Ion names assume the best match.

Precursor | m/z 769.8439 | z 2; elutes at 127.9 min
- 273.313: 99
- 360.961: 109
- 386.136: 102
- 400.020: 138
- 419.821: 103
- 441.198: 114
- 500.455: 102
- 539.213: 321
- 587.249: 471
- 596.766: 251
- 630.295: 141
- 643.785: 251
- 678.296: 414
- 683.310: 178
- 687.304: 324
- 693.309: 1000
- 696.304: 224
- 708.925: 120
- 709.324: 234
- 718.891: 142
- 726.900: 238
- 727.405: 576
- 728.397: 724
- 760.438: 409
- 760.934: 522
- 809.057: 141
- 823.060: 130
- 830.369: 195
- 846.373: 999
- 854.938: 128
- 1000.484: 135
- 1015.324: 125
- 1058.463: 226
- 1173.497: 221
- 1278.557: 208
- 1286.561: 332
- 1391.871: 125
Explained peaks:
693.309 y6+
830.369 y7+
1000.484 y9+
1278.557 y11+
539.213 b4+
709.324 b6+
846.373 b7+
1058.463 b9+
1173.497 b10+
587.249 b10++
1286.561 b11+
643.785 b11++
687.304 b12++
678.296 b12-H2O++
441.198 int PDDL
683.310 int PYDGIH
Interpretation: YPYDGIHPDDLSF (almost certain)
Formula: C72H95N15O23 | Theoretical neutral mass: 1537.6725 Da | Matched intensity: 55% | Bond coverage: 8 of 12 | Protein: Tyrosine-protein kinase Lyn (LYN, P07948) | Residues: 72-84 | Protein's organism: Homo sapiens | Neutral mass: 1537.673 Da | Order not fixed by the main ion series: Y1-P2, Y3-D4, G5-I6, P8-D9

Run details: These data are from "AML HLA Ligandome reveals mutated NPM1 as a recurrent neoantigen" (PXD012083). The biological source of the sample is Homo sapiens. Experimental condition: material: peripheral blood mononuclear cells; clinical group: acute myeloid leukemia; extract: HLA-bound peptides (immunoprecipitation). The peptides were analyzed without enzymatic digestion. Method used for fragmentation: CID.